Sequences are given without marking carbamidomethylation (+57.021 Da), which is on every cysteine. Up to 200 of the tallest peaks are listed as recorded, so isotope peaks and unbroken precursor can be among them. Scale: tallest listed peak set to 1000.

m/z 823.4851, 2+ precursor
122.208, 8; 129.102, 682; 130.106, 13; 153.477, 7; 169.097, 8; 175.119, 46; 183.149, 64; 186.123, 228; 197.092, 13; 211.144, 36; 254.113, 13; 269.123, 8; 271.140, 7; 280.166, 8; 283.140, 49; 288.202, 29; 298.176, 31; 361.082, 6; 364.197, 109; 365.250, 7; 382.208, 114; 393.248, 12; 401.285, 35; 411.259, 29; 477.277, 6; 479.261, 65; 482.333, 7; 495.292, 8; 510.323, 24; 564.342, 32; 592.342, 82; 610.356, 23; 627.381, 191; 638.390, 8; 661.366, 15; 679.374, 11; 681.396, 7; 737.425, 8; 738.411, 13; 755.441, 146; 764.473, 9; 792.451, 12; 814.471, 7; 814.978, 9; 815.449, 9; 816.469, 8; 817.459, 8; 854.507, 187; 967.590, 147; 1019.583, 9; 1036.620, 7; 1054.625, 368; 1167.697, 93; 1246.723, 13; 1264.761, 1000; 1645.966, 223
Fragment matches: 175.12: y1 +R, 288.20: y2 +L, 401.29: y3 +I, 627.38: y5 +PE, 755.44: y6 +Q, 854.51: y7 +V, 967.59: y8 +L, 1054.63: y9 +S, 1167.70: y10 +L, 1264.76: y11 +P, 197.09: b2 +VN[Ammonia-loss], 254.11: b3 +G, 382.21: b4 +K, 479.26: b5 +P, 592.34: b6 +L, 679.37: b7 +S, 792.45: b8 +L, 1019.58: b10 +VQ, 610.36: y5-NH3, 737.43: y6-H2O, 738.41: y6-NH3, 1036.62: y9-H2O, 364.20: b4-H2O, 661.37: b7-H2O, 169.10: a2, 814.47: p-H2O++, 814.98: p-NH3++, 1645.97: p, 183.15: internal PL-CO, 186.12: internal GK, 211.14: internal PL, 280.17: internal PLS-H2O, 283.14: internal N[Ammonia-loss]GK, 298.18: internal PLS, 411.26: internal PLSL, 638.39: internal PLSLVQ
Putative peptide: VN[Ammonia-loss]GKPLSLVQPEILR
P(correct): 0.70
Runners-up: none found
Observed mass: 1644.956 Da

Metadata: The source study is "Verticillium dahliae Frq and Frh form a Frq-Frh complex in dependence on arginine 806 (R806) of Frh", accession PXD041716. The biological material was derived from Verticillium dahliae JR2. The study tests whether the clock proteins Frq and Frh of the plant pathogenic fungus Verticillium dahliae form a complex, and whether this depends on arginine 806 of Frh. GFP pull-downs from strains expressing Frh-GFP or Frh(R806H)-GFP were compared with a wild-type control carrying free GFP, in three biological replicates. Sample conditions: strain: JR2; material: mycelium; medium: simulated xylem medium; time: 2 days; extract: GFP pull-down eluate. Protease: trypsin. Measurements were performed with Q Exactive HF as the instrument. Charge deconvolution was applied to those fragments whose charge was readable.